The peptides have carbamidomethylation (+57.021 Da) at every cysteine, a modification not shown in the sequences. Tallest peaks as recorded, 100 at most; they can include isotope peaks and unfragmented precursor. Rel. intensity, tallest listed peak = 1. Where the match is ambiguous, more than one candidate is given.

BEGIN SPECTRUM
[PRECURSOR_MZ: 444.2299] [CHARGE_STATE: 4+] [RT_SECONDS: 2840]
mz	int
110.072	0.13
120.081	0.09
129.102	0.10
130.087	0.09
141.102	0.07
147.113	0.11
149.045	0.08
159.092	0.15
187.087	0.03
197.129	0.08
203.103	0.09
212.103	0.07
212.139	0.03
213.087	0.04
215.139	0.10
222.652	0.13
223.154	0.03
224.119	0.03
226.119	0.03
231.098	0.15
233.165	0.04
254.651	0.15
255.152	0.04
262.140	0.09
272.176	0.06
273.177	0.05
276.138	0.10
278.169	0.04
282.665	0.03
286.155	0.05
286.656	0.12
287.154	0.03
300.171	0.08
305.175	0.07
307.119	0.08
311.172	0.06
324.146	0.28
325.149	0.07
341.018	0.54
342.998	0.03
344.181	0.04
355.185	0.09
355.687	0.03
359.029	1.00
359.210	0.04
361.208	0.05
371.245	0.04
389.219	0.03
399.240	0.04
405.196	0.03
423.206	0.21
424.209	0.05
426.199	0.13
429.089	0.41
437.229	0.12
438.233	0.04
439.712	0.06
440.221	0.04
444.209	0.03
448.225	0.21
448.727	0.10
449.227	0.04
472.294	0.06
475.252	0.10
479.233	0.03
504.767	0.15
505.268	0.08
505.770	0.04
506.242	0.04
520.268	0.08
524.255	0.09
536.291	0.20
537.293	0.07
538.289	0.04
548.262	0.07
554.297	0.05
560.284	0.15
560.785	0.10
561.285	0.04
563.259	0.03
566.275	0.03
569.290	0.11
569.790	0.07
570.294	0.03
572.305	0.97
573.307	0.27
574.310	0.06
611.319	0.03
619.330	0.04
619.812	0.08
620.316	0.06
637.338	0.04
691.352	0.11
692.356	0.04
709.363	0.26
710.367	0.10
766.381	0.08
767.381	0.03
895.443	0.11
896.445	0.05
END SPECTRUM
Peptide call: M[+15.9949]KFITEIWHPNVDK (0.99)
Modified residues: oxidation on M1; Molecular formula: C82H124N20O22S; Monoisotopic mass: 1772.8920 Da; Error: -0.8 ppm; Protein match: Ubiquitin-conjugating enzyme E2 G1 (UBE2G1, P62253); Position in protein: 72-85; Species: Homo sapiens; Neutral mass: 1772.890 Da; Order taken from the database: M1-K2
Matched peaks:
  572.305 y5
  324.146 WH internal
  573.307 y5 iso1
  709.363 y6
  423.206 b3
  448.225 y7²⁺
  536.291 b4
  560.284 y9-H2O²⁺
  159.092 imm. W
  231.098 TE internal
  504.767 y8²⁺
  110.072 imm. H
  426.199 PNVD internal
  286.656 y5²⁺
  437.229 IWH internal
  147.113 y1
  895.443 y7
  569.290 y9²⁺
  691.352 y6-H2O
  276.138 b2
  560.785 y9-H2O²⁺ iso1
  448.727 y7²⁺ iso1
  215.139 IT internal
  710.367 y6 iso1
  475.252 y4
  129.102 y1-H2O
  203.103 b3-H2O²⁺
  262.140 y2
  355.185 y6²⁺
  130.087 y1-NH3
  120.081 imm. F
  505.268 y8²⁺ iso1
  619.812 y10²⁺
  766.381 b6
  300.171 IW internal
  197.129 IT-H2O internal
  325.149 WH internal iso1
  569.790 y9²⁺ iso1
  212.103 PN internal
  537.293 b4 iso1
  272.176 IW-CO internal
  439.712 y7-NH3²⁺
  311.172 PNV internal
  574.310 y5 iso2
  620.316 y10²⁺ iso1
  472.294 b4-CH4SO
  896.445 y7 iso1
  361.208 y3
  554.297 y5-H2O
  424.209 b3 iso1
  359.210 b3-CH4SO
  344.181 y3-NH3
  692.356 y6-H2O iso1
  619.330 b5-H2O
  438.233 IWH internal iso1
  561.285 y9-H2O²⁺ iso2
  449.227 y7²⁺ iso2
  213.087 TE-H2O internal
  637.338 b5
  505.770 y8²⁺ iso2
  212.139 b2-CH4SO
  570.294 y9²⁺ iso2
  767.381 b6 iso1
  405.196 b3-H2O
  355.687 y6²⁺ iso1
  566.275 EIWH internal

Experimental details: Taxon: Homo sapiens. Digested with trypsin. The spectra were recorded with HCD fragmentation.